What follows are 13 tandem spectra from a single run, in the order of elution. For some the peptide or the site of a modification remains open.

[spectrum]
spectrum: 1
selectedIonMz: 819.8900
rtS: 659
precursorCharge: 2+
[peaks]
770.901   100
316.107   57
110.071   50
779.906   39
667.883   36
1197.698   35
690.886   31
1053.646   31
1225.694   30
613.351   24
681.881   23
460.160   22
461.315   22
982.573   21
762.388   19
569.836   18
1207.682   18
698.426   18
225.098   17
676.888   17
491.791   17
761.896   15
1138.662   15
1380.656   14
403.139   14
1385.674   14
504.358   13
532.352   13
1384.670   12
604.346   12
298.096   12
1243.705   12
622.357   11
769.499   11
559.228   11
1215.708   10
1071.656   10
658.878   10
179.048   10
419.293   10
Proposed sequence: (+304.21)-RAPS(+79.97)VANVGSHC(+57.02), probability 0.99
Elemental formula: C58[13C]7H109N20[15N]2O23PS
Precursor mass error: -0.9 ppm
Cleavage: one end was not made by the enzyme
Order not fixed by the main ion series: P3-N7
Marked peaks: 110.07: immonium H; 179.05: y1; 225.10: internal SH; 298.10: y2-H2O; 316.11: y2; 403.14: y3; 460.16: y4; 461.32: b1; 491.79: b7-H3PO4^2; 504.36: a2; 532.35: b2; 559.23: y5; 569.84: b9-H3PO4^2; 613.35: b10-H3PO4^2; 681.88: b11-H3PO4^2; 698.43: b4-H3PO4; 770.90: precursor-H3PO4^2; 982.57: b7-H3PO4; 1138.66: b9-H3PO4; 1225.69: b10-H3PO4

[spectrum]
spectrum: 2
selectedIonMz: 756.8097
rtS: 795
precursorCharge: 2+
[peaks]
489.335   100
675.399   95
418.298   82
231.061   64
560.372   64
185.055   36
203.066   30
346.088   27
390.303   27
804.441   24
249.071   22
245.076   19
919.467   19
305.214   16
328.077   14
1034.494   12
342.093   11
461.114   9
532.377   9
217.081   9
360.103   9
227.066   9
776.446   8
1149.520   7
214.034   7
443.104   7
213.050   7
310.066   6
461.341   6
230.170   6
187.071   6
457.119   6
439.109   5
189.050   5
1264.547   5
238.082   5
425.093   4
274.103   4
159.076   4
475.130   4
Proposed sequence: (+304.21)-LAADEDDDDDD, probability 0.99
Elemental formula: C53[13C]7H90N12[15N]2O31
Precursor mass error: -1.6 ppm
Cleavage: one end was not made by the enzyme
Order not fixed by the main ion series: none
Marked peaks: 159.08: internal AD-CO; 187.07: internal AD; 217.08: internal DE-CO; 227.07: internal DE-H2O; 231.06: y2-H2O; 245.08: internal DE; 249.07: y2; 305.21: cleaved tag; 342.09: internal DED-H2O; 346.09: y3-H2O; 360.10: internal DED; 390.30: a1; 418.30: b1; 461.11: y4-H2O; 461.34: a2; 475.13: internal DEDD; 489.34: b2; 532.38: a3; 560.37: b3; 675.40: b4; 776.45: a5; 804.44: b5; 919.47: b6; 1034.49: b7; 1149.52: b8; 1264.55: b9

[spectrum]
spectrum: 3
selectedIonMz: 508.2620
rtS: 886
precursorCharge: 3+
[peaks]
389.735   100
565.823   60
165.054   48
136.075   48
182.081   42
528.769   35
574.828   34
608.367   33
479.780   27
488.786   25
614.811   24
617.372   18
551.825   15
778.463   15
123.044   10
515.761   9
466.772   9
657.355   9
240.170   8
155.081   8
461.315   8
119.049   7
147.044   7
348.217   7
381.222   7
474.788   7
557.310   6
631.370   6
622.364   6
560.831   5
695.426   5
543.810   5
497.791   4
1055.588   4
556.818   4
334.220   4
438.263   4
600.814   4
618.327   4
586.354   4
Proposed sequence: (+304.21)-RPHT(+79.97)PTPGIY, probability 0.99
Elemental formula: C60[13C]7H105N16[15N]2O20P
Precursor mass error: -1.6 ppm
Cleavage: one end was not made by the enzyme
Order not fixed by the main ion series: P2-H3, T4-G8
Marked peaks: 136.08: immonium Y; 155.08: internal PG; 182.08: y1; 348.22: b3^2; 389.74: b4-H3PO4^2; 438.26: b5-H3PO4^2; 461.32: b1; 488.79: b6-H3PO4^2; 528.77: b6-H2O^2; 565.82: b8-H3PO4^2; 614.81: b8^2; 622.36: b9-H3PO4^2; 695.43: b3; 778.46: b4-H3PO4

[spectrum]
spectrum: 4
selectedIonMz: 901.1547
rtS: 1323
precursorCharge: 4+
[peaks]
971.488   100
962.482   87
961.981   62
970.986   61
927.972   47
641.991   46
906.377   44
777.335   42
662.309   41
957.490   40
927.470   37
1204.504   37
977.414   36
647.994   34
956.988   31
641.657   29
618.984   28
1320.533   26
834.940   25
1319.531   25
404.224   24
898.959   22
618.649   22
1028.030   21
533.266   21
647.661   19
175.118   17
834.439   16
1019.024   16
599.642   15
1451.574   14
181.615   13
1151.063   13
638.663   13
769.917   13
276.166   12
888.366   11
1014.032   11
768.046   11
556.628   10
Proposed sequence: (+304.21)-K(+304.21)REEEEEEEGSIMN(+0.98)GS(+79.97)TAEDEEQTR, probability 0.90
Elemental formula: C129[13C]14H232N35[15N]4O64PS
Precursor mass error: -0.3 ppm
Order not fixed by the main ion series: K1-E7, I12-T17
Marked peaks: 175.12: y1; 276.17: y2; 404.22: y3; 533.27: y4; 556.63: b8^3; 599.64: b9^3; 618.65: b10^3; 618.98: b10^3 M+1; 647.66: b11^3; 647.99: b11^3 M+1; 662.31: y5; 769.92: b7^2; 777.34: y6; 834.44: b8^2; 834.94: b8^2 M+1; 888.37: y7-H2O; 898.96: b9^2; 906.38: y7; 927.47: b10^2; 927.97: b10^2 M+1; 961.98: b11-H2O^2; 962.48: b11-H2O^2 M+1; 970.99: b11^2; 971.49: b11^2 M+1; 977.41: y8; 1204.50: y11-H3PO4; 1319.53: y12-H3PO4; 1320.53: y12-H3PO4 M+1

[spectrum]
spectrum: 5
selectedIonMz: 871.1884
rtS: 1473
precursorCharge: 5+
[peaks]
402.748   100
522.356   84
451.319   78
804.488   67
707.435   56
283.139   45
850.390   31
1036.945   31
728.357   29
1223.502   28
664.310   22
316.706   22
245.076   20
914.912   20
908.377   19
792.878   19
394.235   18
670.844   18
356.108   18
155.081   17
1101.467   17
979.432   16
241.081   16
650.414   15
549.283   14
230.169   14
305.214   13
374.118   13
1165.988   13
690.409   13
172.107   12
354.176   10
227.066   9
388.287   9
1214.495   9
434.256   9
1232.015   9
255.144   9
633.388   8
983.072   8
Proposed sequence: EDDEDK(+304.21)DEDEEDEEDK(+304.21)EEDEEEDVPGQAK(+304.21), probability 0.90
Elemental formula: C158[13C]21H274N36[15N]6O82
Precursor mass error: -0.7 ppm
Order not fixed by the main ion series: E1-D2, D3-D19, E20-V24
Marked peaks: 155.08: internal PG; 227.07: b2-H2O; 245.08: b2; 283.14: internal PGQ; 305.21: cleaved tag; 354.18: internal PGQA; 356.11: internal EDE-H2O; 374.12: internal EDE; 394.24: y5-NH3^2; 402.75: y5^2; 451.32: y1; 522.36: y2; 633.39: y3-NH3; 650.41: y3; 690.41: y4-NH3; 707.44: y4; 804.49: y5; 983.07: b19^3

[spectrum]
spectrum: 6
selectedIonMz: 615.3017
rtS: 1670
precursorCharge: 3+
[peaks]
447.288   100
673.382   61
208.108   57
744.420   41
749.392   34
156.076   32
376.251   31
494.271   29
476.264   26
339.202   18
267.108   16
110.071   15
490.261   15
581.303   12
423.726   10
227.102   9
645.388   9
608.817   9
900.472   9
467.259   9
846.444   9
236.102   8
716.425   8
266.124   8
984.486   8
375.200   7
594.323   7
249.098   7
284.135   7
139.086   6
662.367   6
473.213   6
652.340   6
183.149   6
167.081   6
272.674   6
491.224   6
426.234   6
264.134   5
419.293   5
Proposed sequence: (+304.21)-AAPEASS(+79.97)PPASPLQH, probability 0.85; (+304.21)-AAPEAS(+79.97)SPPASPLQH, probability 0.10
Elemental formula: C71[13C]7H124N19[15N]2O28P
Precursor mass error: -0.3 ppm
Cleavage: one end was not made by the enzyme
Order not fixed by the main ion series: P3-E4, S6-S7, P12-L13
Marked peaks for the first candidate: 110.07: immonium H; 156.08: y1; 227.10: internal PE; 266.12: y2-H2O; 267.11: y2-NH3; 284.14: y2; 339.20: internal PLQ; 375.20: y7^2; 376.25: b1; 419.29: a2; 423.73: y8^2; 426.23: internal SPLQ; 447.29: b2; 476.26: y4-H2O; 494.27: y4; 581.30: y5; 594.32: internal PASPLQ; 645.39: a4; 652.34: y6; 673.38: b4; 716.43: a5; 744.42: b5; 749.39: y7; 846.44: y8; 900.47: b7-H3PO4

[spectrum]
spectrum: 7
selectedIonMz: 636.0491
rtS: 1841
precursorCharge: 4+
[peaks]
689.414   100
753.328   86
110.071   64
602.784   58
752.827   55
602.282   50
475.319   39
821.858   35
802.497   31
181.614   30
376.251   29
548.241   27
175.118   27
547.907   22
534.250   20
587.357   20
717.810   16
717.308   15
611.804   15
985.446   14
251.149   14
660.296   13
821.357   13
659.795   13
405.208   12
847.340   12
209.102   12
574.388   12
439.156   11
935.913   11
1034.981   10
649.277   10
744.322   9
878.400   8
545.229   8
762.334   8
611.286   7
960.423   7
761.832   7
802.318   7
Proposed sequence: (+304.21)-AVVDLHADDSRIS(+79.97)EDETER, probability 0.85; (+304.21)-AVVDLHADDS(+79.97)RISEDETER, probability 0.10
Elemental formula: C95[13C]7H167N28[15N]2O43P
Precursor mass error: -1.7 ppm
Cleavage: one end was not made by the enzyme
Order not fixed by the main ion series: H6-E14, T17-E18
Marked peaks for the first candidate: 110.07: immonium H; 175.12: y1; 209.10: internal HA; 251.15: internal LH; 376.25: b1; 405.21: y3; 439.16: internal HADD; 475.32: b2; 534.25: y4; 574.39: b3; 602.28: y10-H3PO4^2; 602.78: y10-H3PO4^2 M+1; 649.28: y5; 659.80: y11-H3PO4^2; 660.30: y11-H3PO4^2 M+1; 689.41: b4; 717.31: y12-H3PO4^2; 717.81: y12-H3PO4^2 M+1; 752.83: y13-H3PO4^2; 753.33: y13-H3PO4^2 M+1; 802.50: b5; 821.36: y14-H3PO4^2; 847.34: y7-H3PO4; 960.42: y8-H3PO4

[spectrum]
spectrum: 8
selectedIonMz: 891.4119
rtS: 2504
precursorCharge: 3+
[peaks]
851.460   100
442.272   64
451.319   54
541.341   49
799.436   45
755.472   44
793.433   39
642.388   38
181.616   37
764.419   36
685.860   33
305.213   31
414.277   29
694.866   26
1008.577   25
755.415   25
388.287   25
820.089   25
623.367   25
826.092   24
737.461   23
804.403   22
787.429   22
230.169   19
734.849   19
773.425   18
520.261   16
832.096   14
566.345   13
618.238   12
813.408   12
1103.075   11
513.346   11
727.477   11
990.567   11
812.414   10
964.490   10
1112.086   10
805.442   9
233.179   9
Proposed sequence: (+304.21)-HVTLPSS(+79.97)PRS(+79.97)NT(+79.97)PMGDK(+304.21), probability 0.80; (+304.21)-HVTLPS(+79.97)S(+79.97)PRSNT(+79.97)PMGDK(+304.21), probability 0.05
Marked peaks for the first candidate: 305.21: cleaved tag; 414.28: a1; 442.27: b1; 451.32: y1; 513.35: a2; 541.34: b2; 566.35: y2; 623.37: y3; 642.39: b3; 727.48: a4; 734.85: y10-H3PO4^2; 737.46: b4-H2O; 755.47: b4; 851.46: y5; 1008.58: b7-H3PO4

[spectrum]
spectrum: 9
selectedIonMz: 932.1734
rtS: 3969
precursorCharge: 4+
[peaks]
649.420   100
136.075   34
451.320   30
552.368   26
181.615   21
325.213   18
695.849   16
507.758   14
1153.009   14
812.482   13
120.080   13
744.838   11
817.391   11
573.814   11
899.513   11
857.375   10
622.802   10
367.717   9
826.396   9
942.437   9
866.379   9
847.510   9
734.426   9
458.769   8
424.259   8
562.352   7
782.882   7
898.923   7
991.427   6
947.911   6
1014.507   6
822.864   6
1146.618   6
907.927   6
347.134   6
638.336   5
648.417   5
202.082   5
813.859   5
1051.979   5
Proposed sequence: (+304.21)-GRFS(+79.97)ISPDEDSSSYSSNSDFNYSYPTK(+304.21), probability 0.98
Elemental formula: C147[13C]14H236N35[15N]4O60P
Precursor mass error: -1.6 ppm
Cleavage: one end was not made by the enzyme
Order not fixed by the main ion series: G1-D8, E9-D10, S11-Y22
Marked peaks: 120.08: immonium F; 136.08: immonium Y; 202.08: internal SN; 325.21: y3^2; 367.72: b4-H3PO4^2; 424.26: b5-H3PO4^2; 451.32: y1; 507.76: b6-H2O^2; 552.37: y2; 573.81: b8-H3PO4^2; 622.80: b8^2; 638.34: b9-H3PO4^2; 649.42: y3; 695.85: b10-H3PO4^2; 734.43: b4-H3PO4; 744.84: b10^2; 782.88: b12-H3PO4^2; 812.48: y4; 822.86: b12-H2O^2; 826.40: b13-H3PO4^2; 847.51: b5-H3PO4; 866.38: b13-H2O^2; 898.92: y13-NH3^2; 899.51: y5; 907.93: b14-H3PO4^2; 947.91: b14-H2O^2; 991.43: b15-H2O^2; 1014.51: b6-H2O; 1051.98: b17-H3PO4^2; 1146.62: b8-H3PO4; 1153.01: b19-H3PO4^2

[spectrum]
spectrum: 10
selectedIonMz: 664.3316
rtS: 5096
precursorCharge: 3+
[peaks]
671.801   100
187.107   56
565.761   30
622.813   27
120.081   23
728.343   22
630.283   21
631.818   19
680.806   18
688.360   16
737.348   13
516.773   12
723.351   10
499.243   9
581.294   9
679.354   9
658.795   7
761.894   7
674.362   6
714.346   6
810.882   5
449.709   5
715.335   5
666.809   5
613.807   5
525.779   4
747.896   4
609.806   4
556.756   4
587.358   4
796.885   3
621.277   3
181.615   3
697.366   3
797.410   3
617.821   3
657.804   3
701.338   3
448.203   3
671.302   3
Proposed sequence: (+304.21)-RGSSGS(+79.97)VDETLFALPA, probability 0.55; (+304.21)-RGSS(+79.97)GSVDETLFALPA, probability 0.20; (+304.21)-RGS(+79.97)SGSVDETLFALPA, probability 0.15
Marked peaks for the first candidate: 120.08: immonium F; 187.11: y2; 449.71: b6-H2O^2; 499.24: b7-H2O^2; 516.77: b8-H3PO4^2; 556.76: b8-H2O^2; 565.76: b8^2; 581.29: b9-H3PO4^2; 587.36: b3-H2O; 621.28: b9-H2O^2; 630.28: b9^2; 631.82: b10-H3PO4^2; 671.80: b10-H2O^2; 680.81: b10^2; 688.36: b11-H3PO4^2; 728.34: b11-H2O^2; 737.35: b11^2; 761.89: b12-H3PO4^2; 797.41: b13-H3PO4^2; 810.88: b12^2

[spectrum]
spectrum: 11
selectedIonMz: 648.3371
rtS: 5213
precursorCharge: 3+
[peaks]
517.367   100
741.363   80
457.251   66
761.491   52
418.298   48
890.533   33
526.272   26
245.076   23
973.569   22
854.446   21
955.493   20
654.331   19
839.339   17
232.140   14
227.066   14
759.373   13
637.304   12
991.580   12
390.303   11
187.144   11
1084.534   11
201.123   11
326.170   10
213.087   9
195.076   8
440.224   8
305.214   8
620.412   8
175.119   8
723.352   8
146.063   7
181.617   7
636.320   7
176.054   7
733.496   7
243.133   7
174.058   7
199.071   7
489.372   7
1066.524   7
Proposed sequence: (+304.21)-LVMLETLSQS(+79.97)PQGR, probability 0.99
Elemental formula: C74[13C]7H141N20[15N]2O28PS
Precursor mass error: -1.3 ppm
Cleavage: one end was not made by the enzyme
Order not fixed by the main ion series: M3-L4, S8-S10, P11-Q12
Marked peaks: 175.12: y1; 201.12: internal LS; 232.14: y2; 243.13: internal LE; 305.21: cleaved tag; 390.30: a1; 418.30: b1; 440.22: y4-NH3; 457.25: y4; 489.37: a2; 517.37: b2; 526.27: y5-H3PO4; 620.41: a3; 654.33: y6-H3PO4; 733.50: a4; 741.36: y7-H3PO4; 761.49: b4; 839.34: y7; 854.45: y8-H3PO4; 890.53: b5; 955.49: y9-H3PO4; 973.57: b6-H2O; 991.58: b6; 1084.53: y10-H3PO4

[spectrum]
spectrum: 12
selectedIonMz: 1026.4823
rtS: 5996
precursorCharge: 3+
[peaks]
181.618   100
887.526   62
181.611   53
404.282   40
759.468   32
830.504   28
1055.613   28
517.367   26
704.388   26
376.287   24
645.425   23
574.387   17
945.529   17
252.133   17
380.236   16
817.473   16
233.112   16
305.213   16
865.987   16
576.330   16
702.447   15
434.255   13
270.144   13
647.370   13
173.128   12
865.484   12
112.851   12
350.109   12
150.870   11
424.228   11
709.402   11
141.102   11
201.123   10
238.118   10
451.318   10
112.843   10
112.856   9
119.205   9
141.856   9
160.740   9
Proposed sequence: (+304.21)-VLGAGGAGPAPAT(+79.97)PSRT(+79.97)PSLS(+79.97)PASSLDV, probability 0.15; (+304.21)-VLGAGGAGPAPAT(+79.97)PSRTPSLS(+79.97)PAS(+79.97)SLDV, probability 0.05; (+304.21)-VLGAGGAGPAPAT(+79.97)PSRTPSLS(+79.97)PASS(+79.97)LDV, probability 0.05; (+304.21)-VLGAGGAGPAPAT(+79.97)PSRTPS(+79.97)LS(+79.97)PASSLDV, probability 0.05
Marked peaks for the first candidate: 233.11: y2; 305.21: cleaved tag; 350.11: internal PAT(+79.97); 376.29: a1; 404.28: b1; 517.37: b2; 574.39: b3; 645.43: b4; 702.45: b5; 759.47: b6; 830.50: b7; 887.53: b8; 1055.61: b10

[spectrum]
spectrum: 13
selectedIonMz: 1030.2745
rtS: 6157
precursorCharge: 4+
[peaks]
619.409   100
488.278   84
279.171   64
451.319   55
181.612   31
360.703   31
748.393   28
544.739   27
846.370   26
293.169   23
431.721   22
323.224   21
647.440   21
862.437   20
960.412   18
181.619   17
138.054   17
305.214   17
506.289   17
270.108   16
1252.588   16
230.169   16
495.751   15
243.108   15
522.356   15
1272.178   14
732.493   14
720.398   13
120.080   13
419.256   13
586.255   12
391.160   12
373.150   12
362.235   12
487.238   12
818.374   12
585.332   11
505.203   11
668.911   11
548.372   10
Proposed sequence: (+304.21)-GGGSGGGAGGAGGGVTEEQ(+0.98)EGFADGFVK(+304.21)ALDDLHK(+304.21), probability 0.45; (+304.21)-GGGSGGGAGGAGGGVTEEQEGFADGFVK(+304.21)ALDDLHK(+304.21) at M+1, probability 0.15
Marked peaks for the first candidate: 120.08: immonium F; 305.21: cleaved tag; 362.24: b1; 419.26: b2; 451.32: y1; 862.44: b9

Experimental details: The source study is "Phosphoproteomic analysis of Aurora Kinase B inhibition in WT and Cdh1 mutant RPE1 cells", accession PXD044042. The sample derives from Homo sapiens. Recorded for this sample: strain: RPE1; material: cells; tmt mix: wild type and Cdh1 mutant, barasertib and untreated. Proteins were digested with trypsin. The fragmentation method was HCD, and the measurements were made on Orbitrap Eclipse.